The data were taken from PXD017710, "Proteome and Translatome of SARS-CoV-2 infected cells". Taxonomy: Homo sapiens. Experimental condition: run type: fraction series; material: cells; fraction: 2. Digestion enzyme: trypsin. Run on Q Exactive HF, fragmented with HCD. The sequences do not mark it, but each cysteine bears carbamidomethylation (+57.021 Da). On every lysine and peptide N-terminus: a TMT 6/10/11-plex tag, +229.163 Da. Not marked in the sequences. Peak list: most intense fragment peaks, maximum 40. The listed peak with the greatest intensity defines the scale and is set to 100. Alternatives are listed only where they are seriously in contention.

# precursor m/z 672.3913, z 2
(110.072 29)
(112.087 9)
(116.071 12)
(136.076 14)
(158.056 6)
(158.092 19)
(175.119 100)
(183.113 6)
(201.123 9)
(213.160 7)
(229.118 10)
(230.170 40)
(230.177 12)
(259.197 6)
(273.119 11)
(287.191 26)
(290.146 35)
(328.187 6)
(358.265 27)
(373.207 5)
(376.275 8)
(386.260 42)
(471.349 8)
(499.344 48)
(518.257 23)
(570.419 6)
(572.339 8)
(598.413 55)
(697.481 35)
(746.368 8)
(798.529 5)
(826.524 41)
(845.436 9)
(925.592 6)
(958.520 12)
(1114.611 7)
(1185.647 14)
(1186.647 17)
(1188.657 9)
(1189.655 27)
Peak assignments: 175.119 = y1, 290.146 = y2, 518.257 = y4, 746.368 = y6, 845.436 = y7, 958.520 = y8, 287.191 = b1, 386.260 = b2, 499.344 = b3, 598.413 = b4, 697.481 = b5, 826.524 = b6, 925.592 = b7, 158.092 = y1-NH3, 273.119 = y2-NH3, 259.197 = a1, 358.265 = a2, 471.349 = a3, 570.419 = a4, 798.529 = a6, 201.123 = VE-CO internal, 213.160 = VI internal, 229.118 = VE internal, 328.187 = VVE internal, 112.087 = imm. R-NH3, 230.170 = tag ion
Best match: GVIVVEVEDR
Confidence: secure, 99%
Not ruled out: -
Precursor error: +1.6 ppm
Explained intensity: 77%
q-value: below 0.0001
From protein: Translational activator of cytochrome c oxidase 1 (TACO1, Q9BSH4)
Protein positions: 187-196
Observed mass: 1342.768 Da
Order not fixed by the main ion series: none